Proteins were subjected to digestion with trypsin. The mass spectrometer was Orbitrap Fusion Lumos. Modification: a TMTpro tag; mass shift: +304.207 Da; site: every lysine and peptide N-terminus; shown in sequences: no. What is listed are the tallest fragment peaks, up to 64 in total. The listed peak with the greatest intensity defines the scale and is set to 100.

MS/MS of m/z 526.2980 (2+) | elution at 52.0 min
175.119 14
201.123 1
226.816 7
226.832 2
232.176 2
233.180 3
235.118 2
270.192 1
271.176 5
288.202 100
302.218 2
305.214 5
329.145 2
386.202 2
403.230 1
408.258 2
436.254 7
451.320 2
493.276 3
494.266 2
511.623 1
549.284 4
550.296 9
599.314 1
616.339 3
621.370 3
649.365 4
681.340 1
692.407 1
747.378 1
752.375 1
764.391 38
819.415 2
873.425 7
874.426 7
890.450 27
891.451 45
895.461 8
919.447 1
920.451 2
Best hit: MGGVDLR
Chance of being right: 0.99
Modifications: only the fixed ones
Theoretical neutral mass: 1050.5817 Da
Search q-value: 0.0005
Order taken from the database: none
Assigned peaks: y1 175.119, y2-H2O 270.192, y2-NH3 271.176, y2 288.202, intact tag 305.214, GGVD internal 329.145, y3-NH3 386.202, y3 403.230, a1 408.258, b1 436.254, b2 493.276, b3 550.296, y6-NH3 599.314, y6 616.339, a4 621.370, b4 649.365, b5 764.391